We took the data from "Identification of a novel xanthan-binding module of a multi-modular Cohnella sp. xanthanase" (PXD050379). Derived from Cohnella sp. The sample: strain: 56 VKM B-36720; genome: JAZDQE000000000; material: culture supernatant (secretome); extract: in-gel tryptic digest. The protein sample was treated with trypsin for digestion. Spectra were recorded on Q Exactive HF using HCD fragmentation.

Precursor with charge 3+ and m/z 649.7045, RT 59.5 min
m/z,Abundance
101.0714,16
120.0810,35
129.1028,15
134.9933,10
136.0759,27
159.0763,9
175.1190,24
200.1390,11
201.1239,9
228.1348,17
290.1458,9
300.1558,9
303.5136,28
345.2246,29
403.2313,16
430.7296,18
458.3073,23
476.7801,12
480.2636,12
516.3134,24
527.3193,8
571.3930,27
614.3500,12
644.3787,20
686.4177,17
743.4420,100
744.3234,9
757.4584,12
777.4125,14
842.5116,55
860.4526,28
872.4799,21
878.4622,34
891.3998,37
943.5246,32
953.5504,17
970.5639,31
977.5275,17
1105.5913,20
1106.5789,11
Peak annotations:
101.0714,Imm-Q
136.0759,Imm-Y
159.0763,int AS
175.1190,y1
200.1390,int VQ-CO
201.1239,int TV
228.1348,int VQ
300.1558,int DIA
345.2246,y3
430.7296,b8-H2O²⁺
458.3073,y4
476.7801,y9-H2O²⁺
480.2636,b9-H2O²⁺
527.3193,b5
571.3930,y5
614.3500,b6
686.4177,y6
743.4420,y7
777.4125,b7
842.5116,y8
878.4622,b8
953.5504,y9-NH3
970.5639,y9
977.5275,b9
1105.5913,b10
First choice: KVDIASYTVQVGDLIGLR, 99%
Elemental formula: C87H147N23O27 | Mass error: +4.1 ppm | Intensity explained: 65% | Cleavages seen: 12 of 17 | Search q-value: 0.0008 | Source protein: Small ribosomal subunit protein uS4 (rpsD, A0ABT6TJJ8) | Protein positions: 124-141 | Order not fixed by the main ion series: K1-A5, G16-L17